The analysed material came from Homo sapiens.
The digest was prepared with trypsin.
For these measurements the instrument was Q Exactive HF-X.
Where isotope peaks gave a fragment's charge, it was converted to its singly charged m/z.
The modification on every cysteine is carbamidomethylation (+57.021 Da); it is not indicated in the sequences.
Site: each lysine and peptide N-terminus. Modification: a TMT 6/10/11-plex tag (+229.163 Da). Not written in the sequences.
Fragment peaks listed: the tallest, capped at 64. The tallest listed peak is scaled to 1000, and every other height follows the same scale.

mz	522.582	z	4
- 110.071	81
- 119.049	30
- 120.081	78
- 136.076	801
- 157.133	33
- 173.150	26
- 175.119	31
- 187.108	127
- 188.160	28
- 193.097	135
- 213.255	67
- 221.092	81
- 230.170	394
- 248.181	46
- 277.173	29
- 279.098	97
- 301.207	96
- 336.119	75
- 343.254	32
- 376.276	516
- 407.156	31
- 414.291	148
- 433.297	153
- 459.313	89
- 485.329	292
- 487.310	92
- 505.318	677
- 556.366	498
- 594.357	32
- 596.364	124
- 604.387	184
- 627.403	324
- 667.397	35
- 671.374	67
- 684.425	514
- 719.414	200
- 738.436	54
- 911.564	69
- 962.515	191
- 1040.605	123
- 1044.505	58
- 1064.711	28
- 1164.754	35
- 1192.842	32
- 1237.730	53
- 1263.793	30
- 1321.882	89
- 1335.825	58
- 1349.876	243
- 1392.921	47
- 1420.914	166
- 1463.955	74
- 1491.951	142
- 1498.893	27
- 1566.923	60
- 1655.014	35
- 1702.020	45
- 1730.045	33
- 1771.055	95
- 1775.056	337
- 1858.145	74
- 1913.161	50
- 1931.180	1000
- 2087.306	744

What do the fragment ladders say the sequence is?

Neutral precursor mass: 2086.299 Da, from m/z 522.582 at charge 4+.

Start at 19.018 (water plus a proton) and follow the y series from the C-terminus:
y1 376.276: +357.258 = K(+229.16)
y2 433.297: +57.021 = G
y3 596.364: +163.067 = Y
y4 667.397: +71.033 = A
y5 738.436: +71.039 = A
Going from the last y ion to the whole peptide (MH+): 1348.87 = a gap, not read here

b-ion ladder, read starting at the N-terminus, from a single proton (1.007):
b1 343.254: +342.247 = L/I with the terminal +229.16
b(n) 1349.876: +1006.622 = a gap, not read here
b(n) 1420.914: +71.038 = A
b(n) 1491.951: +71.037 = A
b(n) 1655.014: +163.063 = Y
MH+ - H2O - last b ion: 414.28 = a gap that may be G + K(+229.16) (this step gives no order)

What the steps support is L[1006.622]AAYGK; they leave the rest open. L stands for leucine or isoleucine, which have the same mass.

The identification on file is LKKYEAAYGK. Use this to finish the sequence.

1006.622 Da is K[TMT6plex]K[TMT6plex]YE, whose residues add up to 1006.622.
The whole peptide comes to 2086.296 Da, against 2086.299 measured.

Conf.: 0.99
What each peak is: 136.076 (imm. Y); 2087.306 (precursor+); 376.276 (y1+); 230.170 (whole tag); 1349.876 (b5+); 1420.914 (b6+); 433.297 (y2+); 1491.951 (b7+); 596.364 (y3+); 1321.882 (a5+); 1463.955 (a7+); 738.436 (y5+); 1392.921 (a6+); 667.397 (y4+); 1655.014 (b8+); 343.254 (b1+)